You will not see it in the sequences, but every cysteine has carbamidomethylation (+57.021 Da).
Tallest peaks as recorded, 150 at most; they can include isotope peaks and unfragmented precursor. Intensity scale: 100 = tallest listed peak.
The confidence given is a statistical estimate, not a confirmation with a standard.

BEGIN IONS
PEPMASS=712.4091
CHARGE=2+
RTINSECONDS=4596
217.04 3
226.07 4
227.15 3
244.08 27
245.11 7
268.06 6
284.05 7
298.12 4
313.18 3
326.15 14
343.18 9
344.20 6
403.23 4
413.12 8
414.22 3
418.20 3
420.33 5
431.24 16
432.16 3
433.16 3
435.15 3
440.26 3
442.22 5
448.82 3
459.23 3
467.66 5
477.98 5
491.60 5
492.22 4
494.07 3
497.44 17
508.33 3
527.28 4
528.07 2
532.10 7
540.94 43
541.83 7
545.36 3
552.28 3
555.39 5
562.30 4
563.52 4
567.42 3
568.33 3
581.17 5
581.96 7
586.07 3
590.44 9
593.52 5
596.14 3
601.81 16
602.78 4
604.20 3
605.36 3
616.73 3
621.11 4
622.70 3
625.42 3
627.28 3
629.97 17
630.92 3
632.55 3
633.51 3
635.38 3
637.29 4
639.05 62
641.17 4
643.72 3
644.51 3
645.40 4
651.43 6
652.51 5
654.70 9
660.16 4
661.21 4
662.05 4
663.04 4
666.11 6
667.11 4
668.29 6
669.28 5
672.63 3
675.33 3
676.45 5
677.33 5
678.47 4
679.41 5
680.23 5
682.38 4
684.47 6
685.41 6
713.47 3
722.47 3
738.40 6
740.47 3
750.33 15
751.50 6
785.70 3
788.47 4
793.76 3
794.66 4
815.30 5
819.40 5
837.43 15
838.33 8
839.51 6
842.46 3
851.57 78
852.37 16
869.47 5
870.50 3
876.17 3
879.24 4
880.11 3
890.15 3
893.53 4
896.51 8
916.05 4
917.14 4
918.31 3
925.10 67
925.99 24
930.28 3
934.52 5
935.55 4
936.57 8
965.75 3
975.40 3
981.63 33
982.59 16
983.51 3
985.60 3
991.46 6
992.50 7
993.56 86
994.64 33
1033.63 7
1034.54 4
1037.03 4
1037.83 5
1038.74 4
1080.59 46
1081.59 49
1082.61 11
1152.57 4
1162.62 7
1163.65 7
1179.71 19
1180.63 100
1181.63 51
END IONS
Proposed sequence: FPVSPGHFLVVPK
Estimated confidence: 0.99
Runners-up: -
Mods: none
Chemical formula: C71H106N16O15
Precursor error: +0.9 ppm
Intensity explained: 45%
Protein match: HIT domain-containing protein (mhp365, Q600T9)
Location: 33-45
Species: Mesomycoplasma hyopneumoniae
Neutral mass: 1422.804 Da
What each peak is: y2 = 244.08, b3-H2O or y3-NH3 = 326.15, y3 = 343.18, a4 = 403.23, b4 = 431.24, b4 M+1 = 432.16, y4 = 442.22, y9^2+ = 497.44, y10^2+ = 540.94, y5 = 555.39, y11^2+ = 590.44, y12-H2O^2+ = 629.97, y12^2+ = 639.05, b8 = 869.47, y8 = 896.51, y9 = 993.56, y9 M+1 = 994.64, y10 = 1080.59, b10 = 1081.59, b10 M+1 = 1082.61, y11 = 1179.71, b11 = 1180.63, b11 M+1 = 1181.63

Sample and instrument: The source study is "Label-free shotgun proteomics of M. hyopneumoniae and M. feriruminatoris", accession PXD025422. Species listed for the study: Mesomycoplasma hyopneumoniae 232 and Mycoplasma feriruminatoris. Sample conditions: strain: 232; material: cells; medium: Hayflick medium without glucose with 0.5% sodium pyruvate; time: 48 h growth. Proteins were digested with trypsin. Which instrument and fragmentation? LTQ Orbitrap Velos and CID. Fragments were measured at unit resolution, so match them within 0.5 m/z.